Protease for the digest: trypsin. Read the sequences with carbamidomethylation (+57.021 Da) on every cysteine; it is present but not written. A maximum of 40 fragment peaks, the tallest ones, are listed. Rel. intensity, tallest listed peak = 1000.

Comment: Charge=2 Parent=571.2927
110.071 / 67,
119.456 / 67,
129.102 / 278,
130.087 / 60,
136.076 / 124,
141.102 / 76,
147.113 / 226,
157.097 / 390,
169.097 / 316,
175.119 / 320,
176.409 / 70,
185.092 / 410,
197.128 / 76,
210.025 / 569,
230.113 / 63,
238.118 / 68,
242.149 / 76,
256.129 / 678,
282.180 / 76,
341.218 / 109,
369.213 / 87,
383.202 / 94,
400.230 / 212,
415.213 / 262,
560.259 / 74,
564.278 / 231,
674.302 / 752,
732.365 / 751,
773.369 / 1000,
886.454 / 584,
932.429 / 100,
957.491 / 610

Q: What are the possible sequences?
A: SPALVNCPQR
Estimated confidence: firm, 99%

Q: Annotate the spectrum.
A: 141.102 -> internal-PA-CO, 157.097 -> a2, 169.097 -> internal-PA, 175.119 -> y1, 185.092 -> b2, 238.118 -> b3-H2O, 256.129 -> b3, 282.180 -> internal-PAL, 341.218 -> a4, 369.213 -> b4, 383.202 -> y3-NH3, 400.230 -> y3, 560.259 -> y4, 674.302 -> y5, 773.369 -> y6, 886.454 -> y7, 957.491 -> y8

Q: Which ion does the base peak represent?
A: You are looking at y6 at m/z 773.369, which corresponds to the last 6 residues (VNCPQR), charge 1+.

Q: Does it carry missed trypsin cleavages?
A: No missed cleavages.